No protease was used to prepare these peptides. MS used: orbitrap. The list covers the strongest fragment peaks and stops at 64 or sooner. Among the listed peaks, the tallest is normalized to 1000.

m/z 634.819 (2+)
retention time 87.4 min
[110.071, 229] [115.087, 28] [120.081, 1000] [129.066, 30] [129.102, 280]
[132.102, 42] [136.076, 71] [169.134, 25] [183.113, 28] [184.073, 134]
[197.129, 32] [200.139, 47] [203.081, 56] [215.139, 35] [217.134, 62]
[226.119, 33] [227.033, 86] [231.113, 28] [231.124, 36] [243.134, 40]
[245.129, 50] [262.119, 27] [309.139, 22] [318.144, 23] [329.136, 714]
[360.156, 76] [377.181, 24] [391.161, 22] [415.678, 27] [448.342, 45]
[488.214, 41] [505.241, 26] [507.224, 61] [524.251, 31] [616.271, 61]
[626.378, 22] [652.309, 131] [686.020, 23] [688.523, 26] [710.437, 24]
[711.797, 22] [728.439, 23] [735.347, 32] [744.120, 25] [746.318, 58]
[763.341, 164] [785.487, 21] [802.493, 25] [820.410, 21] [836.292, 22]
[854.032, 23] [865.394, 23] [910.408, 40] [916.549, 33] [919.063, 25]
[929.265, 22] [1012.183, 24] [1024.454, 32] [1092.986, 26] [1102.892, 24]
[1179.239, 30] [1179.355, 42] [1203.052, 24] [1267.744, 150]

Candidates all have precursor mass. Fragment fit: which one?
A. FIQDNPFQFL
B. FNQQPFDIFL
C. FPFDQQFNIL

Option C. The b and y ion matches total 1 for A, 2 for B and 6 for C.

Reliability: confident, 99%
Fragment annotation:
m/z 132.10: y(1)
m/z 245.13: b(2)
m/z 507.22: b(4)
m/z 763.34: b(6)
m/z 910.41: b(7)
m/z 1024.45: b(8)
m/z 746.32: b(6)-NH3
m/z 217.13: a(2)
m/z 735.35: a(6)
m/z 360.16: PFD internal
m/z 391.16: FDQ internal
m/z 488.21: PFDQ internal
m/z 616.27: PFDQQ internal
m/z 120.08: F immonium